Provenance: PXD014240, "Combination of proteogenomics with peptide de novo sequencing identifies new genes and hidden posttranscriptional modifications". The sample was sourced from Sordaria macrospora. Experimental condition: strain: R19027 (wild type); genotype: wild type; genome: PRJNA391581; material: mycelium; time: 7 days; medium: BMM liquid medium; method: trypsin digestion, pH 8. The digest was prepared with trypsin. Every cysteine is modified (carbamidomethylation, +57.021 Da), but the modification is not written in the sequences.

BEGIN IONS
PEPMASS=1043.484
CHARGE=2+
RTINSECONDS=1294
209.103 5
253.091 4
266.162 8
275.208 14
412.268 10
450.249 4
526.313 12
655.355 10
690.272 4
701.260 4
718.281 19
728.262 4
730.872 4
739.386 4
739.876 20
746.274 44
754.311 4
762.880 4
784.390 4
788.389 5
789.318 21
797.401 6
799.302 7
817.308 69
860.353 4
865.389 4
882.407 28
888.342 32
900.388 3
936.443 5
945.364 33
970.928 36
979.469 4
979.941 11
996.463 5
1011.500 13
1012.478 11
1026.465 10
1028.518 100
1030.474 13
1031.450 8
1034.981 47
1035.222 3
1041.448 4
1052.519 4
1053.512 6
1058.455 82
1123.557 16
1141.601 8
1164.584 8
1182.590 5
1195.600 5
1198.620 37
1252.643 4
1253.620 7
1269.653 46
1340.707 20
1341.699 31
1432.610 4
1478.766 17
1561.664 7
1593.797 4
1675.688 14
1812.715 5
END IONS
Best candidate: GASYDDHAAGLPFEENHKK
Certainty: 99%
Not ruled out: none close
Bond coverage: 12 of 18 | Taxon: Sordaria macrospora
Assigned peaks: 209.10 -> int(HA); 253.09 -> int(DH); 266.16 -> int(HK); 275.21 -> y2; 412.27 -> y3; 526.31 -> y4; 655.36 -> y5; 718.28 -> a7; 728.26 -> b7-H2O; 730.87 -> y13-NH3²⁺; 739.39 -> y13²⁺; 746.27 -> b7; 754.31 -> int(PFEENH); 784.39 -> y6; 788.39 -> y14-NH3²⁺; 789.32 -> a8; 799.30 -> b8-H2O; 817.31 -> b8; 860.35 -> a9; 888.34 -> b9; 945.36 -> b10; 970.93 -> y17-NH3²⁺; 979.47 -> y17²⁺; 1011.50 -> y8-NH3; 1028.52 -> y8; 1034.98 -> precursor-NH3²⁺; 1058.46 -> b11; 1141.60 -> y9; 1198.62 -> y10; 1252.64 -> y11-NH3; 1269.65 -> y11; 1340.71 -> y12; 1341.70 -> y12 iso1